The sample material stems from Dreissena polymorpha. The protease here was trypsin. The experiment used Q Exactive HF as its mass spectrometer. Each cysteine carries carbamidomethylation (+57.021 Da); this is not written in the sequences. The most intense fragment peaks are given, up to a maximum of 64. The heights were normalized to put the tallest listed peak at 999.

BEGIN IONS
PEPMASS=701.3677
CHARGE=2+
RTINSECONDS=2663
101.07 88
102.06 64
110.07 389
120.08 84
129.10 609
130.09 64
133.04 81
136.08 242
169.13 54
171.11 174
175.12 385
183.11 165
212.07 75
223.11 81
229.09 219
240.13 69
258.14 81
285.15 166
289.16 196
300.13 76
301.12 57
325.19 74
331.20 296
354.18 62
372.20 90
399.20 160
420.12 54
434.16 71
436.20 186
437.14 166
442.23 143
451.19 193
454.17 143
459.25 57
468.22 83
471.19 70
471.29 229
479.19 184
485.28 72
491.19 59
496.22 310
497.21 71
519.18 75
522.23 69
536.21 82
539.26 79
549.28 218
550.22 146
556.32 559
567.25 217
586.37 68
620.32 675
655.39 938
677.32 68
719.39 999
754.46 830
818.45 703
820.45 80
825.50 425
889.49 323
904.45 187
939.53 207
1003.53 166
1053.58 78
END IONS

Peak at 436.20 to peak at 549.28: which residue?
Spacing 113.08 -> leucine or isoleucine (L/I), residue mass 113.08.

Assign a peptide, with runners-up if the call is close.
IGNNNAVVALM(ox)NR, 99%

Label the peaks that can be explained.
mz,ion
171.11,b2
175.12,y1
285.15,b3
289.16,y2
300.13,NNA internal
372.20,y3-CH4SO
399.20,b4
436.20,y3
485.28,y4-CH4SO
496.22,b5-NH3
549.28,y4
556.32,y5-CH4SO
567.25,b6-NH3
620.32,y5
655.39,y6-CH4SO
719.39,y6
754.46,y7-CH4SO
818.45,y7
889.49,y8
939.53,y9-CH4SO
1003.53,y9
1053.58,y10-CH4SO

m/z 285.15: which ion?
Assignment for m/z 285.15: b3, i.e. the first 3 residues (IGN), charge 1+.

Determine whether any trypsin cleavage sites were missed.
Missed cleavages: none.

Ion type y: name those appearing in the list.
y1, y2, y3, y4, y5, y6, y7, y8 and y9.

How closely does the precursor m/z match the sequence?
A theoretical m/z of 701.3670 puts the error at +1.0 ppm.